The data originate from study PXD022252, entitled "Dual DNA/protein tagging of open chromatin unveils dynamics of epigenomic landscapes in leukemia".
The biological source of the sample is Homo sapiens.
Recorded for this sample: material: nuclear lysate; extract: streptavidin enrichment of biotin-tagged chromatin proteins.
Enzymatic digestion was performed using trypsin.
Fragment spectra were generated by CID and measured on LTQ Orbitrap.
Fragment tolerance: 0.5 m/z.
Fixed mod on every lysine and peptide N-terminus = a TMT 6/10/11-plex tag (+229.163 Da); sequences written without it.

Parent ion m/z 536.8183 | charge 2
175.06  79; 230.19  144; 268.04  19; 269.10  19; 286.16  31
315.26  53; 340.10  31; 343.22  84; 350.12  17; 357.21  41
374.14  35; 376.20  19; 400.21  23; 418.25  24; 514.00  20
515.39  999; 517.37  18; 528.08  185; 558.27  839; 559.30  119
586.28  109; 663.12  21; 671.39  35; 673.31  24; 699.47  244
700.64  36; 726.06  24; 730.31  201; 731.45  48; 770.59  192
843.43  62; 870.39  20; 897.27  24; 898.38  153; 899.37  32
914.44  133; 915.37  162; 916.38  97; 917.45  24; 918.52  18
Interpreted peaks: 175.06: y1; 374.14: y3; 558.27: y5; 673.31: y6; 730.31: y7; 343.22: b1; 400.21: b2; 515.39: b3; 586.28: b4; 699.47: b5; 770.59: b6; 898.38: b7; 286.16: y2-17; 315.26: a1; 671.39: a5; 870.39: a7; 528.08: p-18^2; 559.30: y5 iso1; 700.64: b5 iso1; 731.45: y7 iso1; 899.37: b7 iso1
Peptide call: IGDAIAQR
Confidence: 99%
Modifications: only the fixed ones | Molecular formula: C43[13C]4H82N13[15N]O14 | Calculated mass: 1071.6239 Da | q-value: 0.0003 | Protein: Phospholipase D1 (PLD1, Q13393)